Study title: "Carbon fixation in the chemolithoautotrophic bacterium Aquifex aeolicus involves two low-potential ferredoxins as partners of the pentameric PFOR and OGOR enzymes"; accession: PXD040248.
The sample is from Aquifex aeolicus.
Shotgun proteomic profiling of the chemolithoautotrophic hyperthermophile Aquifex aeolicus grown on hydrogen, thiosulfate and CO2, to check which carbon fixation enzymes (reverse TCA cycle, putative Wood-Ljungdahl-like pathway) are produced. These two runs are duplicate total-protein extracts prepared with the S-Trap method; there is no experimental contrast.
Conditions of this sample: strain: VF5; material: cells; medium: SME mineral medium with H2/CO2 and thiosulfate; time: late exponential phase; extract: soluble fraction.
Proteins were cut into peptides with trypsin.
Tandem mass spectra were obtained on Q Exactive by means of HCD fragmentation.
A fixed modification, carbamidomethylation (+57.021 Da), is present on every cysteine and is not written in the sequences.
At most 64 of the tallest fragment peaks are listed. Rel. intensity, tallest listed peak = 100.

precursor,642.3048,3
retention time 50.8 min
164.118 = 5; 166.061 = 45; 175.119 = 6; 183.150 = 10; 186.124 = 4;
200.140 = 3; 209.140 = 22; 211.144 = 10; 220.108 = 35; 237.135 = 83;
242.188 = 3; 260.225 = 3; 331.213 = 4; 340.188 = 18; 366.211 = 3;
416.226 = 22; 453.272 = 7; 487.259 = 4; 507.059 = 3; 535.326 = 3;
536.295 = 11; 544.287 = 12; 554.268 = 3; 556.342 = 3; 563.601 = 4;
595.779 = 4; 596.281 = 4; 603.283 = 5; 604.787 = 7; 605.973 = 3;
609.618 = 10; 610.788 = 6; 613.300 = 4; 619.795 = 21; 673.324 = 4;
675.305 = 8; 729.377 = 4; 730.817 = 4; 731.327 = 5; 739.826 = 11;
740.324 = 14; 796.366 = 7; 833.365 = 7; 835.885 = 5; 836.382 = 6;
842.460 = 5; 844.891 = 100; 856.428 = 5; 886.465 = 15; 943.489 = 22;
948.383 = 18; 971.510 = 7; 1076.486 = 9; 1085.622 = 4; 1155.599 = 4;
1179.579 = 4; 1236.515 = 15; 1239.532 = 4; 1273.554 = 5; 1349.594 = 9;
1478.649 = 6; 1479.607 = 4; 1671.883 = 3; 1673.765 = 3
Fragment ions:
| m/z | ion |
|---|---|
| 175.12 | y1 |
| 416.23 | y4 |
| 487.26 | y5 |
| 544.29 | y6 |
| 673.32 | y7 |
| 833.37 | y8 |
| 948.38 | y9 |
| 1076.49 | y10 |
| 1236.52 | y11 |
| 1349.59 | y12 |
| 675.31 | y12^2 |
| 1478.65 | y13 |
| 739.83 | y13^2 |
| 796.37 | y14^2 |
| 844.89 | y15^2 |
| 563.60 | y15^3 |
| 237.14 | b2 |
| 730.82 | y13-18^2 |
| 835.89 | y15-18^2 |
| 836.38 | y15-17^2 |
| 209.14 | a2 |
| 183.15 | internal PI-28 |
| 211.14 | internal PI |
| 340.19 | internal PIE |
| 453.27 | internal PIEL |
| 613.30 | internal PIELC |
| 740.32 | y13^2 M+1 |
Leading candidate: VHPIELCKDCEGAPGSR
Assignment confidence: firm, 99%
Not ruled out: -
Modified residues: only the fixed ones; Formula: C79H129N25O27S2; Protein: Sulfide-quinone reductase (sqr, O67931); Organism: Aquifex aeolicus; Precursor neutral mass: 1923.893 Da; Order taken from the database: V1-H2, P14-S16